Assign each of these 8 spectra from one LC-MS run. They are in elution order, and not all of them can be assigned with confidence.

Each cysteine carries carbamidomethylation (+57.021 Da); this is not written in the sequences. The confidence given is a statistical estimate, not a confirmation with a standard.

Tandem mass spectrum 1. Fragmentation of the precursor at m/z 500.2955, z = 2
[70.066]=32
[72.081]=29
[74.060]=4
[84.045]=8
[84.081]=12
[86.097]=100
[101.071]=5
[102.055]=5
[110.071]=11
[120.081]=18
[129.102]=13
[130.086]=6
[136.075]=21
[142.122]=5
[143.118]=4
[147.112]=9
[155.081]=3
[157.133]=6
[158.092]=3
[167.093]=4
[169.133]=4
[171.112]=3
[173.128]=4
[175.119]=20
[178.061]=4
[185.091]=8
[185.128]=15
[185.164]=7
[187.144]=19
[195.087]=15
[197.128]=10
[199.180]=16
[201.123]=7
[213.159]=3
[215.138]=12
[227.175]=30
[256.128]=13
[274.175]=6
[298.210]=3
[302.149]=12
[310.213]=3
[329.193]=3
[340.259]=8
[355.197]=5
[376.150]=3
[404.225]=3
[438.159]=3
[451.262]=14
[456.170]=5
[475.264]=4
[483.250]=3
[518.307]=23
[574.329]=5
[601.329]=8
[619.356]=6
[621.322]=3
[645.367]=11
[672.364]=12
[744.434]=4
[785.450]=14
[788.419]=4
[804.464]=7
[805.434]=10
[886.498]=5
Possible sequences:
1) ITLATPLDR	fairly high, 90%
Protein match: Cadherin-8 (Cdh8, P97291)
Taxon: Mus musculus
Interpreted peaks: y1 +R 175.119; y5 601.329; y6 +A 672.364; y7 +L 785.450; y8 +T 886.498; b2 +IT 215.138; y1-NH3 158.092; y4-NH3 483.250; b2-H2O 197.128; b3-H2O 310.213; a2 187.144; immonium P 70.066; immonium T 74.060; immonium L/I 86.097

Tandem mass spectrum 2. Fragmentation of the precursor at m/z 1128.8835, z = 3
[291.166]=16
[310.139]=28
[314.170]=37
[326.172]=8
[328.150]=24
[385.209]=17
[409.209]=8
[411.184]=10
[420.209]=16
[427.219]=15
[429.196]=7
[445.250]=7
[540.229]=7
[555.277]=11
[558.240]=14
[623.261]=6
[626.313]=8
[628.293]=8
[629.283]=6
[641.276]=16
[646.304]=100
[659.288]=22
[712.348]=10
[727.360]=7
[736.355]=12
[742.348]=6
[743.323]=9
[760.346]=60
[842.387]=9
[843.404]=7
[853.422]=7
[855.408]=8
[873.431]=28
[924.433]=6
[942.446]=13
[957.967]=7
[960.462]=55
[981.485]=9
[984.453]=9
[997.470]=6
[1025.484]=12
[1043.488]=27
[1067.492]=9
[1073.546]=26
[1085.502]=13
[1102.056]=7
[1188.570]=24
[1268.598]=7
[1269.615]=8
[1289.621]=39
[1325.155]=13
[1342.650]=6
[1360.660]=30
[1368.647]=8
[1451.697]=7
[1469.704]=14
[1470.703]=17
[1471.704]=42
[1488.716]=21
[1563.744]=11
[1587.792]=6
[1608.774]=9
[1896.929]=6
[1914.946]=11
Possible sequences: no peptide assigned

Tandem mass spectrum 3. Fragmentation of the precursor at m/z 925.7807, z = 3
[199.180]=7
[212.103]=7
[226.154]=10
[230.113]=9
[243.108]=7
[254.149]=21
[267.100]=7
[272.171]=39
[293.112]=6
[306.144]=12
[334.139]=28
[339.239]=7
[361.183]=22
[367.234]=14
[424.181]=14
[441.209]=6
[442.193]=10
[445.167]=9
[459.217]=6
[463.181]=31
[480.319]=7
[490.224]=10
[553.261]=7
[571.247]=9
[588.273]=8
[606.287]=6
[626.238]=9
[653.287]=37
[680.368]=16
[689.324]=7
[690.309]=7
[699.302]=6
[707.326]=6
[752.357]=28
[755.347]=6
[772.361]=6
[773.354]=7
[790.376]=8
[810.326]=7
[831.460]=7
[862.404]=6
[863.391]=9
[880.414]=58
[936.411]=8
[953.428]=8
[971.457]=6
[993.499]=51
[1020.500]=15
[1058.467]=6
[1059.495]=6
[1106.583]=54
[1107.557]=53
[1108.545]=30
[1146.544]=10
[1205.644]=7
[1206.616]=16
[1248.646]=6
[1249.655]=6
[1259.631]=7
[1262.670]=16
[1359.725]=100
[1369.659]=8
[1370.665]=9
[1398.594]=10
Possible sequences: unidentified

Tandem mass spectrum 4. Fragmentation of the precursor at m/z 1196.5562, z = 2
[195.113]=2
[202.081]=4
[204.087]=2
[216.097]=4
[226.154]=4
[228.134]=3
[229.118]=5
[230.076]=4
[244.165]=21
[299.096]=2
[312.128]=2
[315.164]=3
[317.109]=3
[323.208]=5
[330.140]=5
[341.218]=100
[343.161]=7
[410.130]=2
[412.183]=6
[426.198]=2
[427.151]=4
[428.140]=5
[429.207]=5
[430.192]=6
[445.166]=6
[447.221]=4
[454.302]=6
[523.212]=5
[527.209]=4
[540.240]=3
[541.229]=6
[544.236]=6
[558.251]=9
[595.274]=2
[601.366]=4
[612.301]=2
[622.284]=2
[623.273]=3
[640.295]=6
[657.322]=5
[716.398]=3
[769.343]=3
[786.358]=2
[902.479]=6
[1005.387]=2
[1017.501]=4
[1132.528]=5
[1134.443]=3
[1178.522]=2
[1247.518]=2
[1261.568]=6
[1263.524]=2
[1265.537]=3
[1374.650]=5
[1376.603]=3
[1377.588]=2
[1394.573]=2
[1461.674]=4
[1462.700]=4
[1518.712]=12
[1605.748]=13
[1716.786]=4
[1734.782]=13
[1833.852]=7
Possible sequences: unidentified

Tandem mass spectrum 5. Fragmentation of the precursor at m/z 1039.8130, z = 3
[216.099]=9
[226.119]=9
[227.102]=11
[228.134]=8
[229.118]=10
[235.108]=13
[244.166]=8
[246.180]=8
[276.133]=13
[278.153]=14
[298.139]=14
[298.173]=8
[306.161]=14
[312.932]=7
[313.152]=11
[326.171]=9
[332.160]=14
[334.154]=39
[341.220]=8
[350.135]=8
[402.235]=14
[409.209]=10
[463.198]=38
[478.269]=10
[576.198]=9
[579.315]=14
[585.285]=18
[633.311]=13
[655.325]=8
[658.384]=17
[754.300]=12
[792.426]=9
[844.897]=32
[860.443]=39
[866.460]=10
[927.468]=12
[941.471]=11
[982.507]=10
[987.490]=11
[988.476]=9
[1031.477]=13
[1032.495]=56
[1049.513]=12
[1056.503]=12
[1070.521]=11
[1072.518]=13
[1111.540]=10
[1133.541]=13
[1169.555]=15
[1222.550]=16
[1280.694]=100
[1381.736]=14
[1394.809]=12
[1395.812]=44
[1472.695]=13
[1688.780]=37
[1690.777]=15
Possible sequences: unknown

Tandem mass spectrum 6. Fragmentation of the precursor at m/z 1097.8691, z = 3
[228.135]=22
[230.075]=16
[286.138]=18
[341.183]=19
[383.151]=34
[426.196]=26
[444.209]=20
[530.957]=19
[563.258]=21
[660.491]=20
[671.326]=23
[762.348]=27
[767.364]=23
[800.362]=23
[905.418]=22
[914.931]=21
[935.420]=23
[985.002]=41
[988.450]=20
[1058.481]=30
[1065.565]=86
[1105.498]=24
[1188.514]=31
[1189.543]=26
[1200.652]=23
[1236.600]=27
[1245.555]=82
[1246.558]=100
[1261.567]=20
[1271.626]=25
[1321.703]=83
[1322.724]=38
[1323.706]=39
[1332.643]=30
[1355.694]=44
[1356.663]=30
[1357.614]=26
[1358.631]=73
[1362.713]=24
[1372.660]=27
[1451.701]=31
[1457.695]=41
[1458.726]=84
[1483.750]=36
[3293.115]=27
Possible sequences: unassigned

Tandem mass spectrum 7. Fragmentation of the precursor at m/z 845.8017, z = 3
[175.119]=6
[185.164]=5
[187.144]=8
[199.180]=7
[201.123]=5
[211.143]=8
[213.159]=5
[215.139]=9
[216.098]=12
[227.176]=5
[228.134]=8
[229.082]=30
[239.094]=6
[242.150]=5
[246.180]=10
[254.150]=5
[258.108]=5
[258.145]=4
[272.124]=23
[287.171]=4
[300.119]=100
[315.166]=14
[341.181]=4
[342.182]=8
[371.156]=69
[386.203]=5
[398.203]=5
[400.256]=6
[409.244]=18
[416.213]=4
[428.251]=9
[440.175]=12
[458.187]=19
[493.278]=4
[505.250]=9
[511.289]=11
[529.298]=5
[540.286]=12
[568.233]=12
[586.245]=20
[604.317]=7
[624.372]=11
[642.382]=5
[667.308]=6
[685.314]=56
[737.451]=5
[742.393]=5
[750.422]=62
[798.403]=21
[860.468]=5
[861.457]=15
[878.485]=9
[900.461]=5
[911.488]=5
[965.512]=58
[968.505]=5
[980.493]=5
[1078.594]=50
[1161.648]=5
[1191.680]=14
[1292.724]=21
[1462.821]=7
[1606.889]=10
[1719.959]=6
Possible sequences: unknown

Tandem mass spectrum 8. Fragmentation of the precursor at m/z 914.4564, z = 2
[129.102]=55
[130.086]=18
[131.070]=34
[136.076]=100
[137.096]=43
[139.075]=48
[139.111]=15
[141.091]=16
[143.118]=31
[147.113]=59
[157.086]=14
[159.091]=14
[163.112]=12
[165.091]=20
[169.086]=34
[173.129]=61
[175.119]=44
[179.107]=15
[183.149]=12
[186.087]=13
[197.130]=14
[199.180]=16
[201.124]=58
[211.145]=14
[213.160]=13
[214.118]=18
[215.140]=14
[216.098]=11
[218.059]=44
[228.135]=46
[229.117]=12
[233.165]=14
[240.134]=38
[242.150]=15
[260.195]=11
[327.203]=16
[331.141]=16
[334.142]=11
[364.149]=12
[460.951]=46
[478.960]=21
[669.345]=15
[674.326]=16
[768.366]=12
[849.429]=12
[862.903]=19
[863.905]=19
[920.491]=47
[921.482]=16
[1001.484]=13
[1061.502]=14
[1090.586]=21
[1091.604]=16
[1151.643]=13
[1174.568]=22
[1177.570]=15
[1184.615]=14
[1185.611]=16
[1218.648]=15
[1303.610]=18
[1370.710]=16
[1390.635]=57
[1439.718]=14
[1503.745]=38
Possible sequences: no reliable match

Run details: This one is from Mus musculus. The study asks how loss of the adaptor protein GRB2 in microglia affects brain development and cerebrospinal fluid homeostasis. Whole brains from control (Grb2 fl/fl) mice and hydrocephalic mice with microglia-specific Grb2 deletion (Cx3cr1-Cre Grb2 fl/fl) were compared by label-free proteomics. Conditions of this sample: material: whole brain; genotype: wild type (Grb2 fl/fl control). Digest: trypsin. The instrument was Q Exactive Plus, and the fragmentation method was HCD.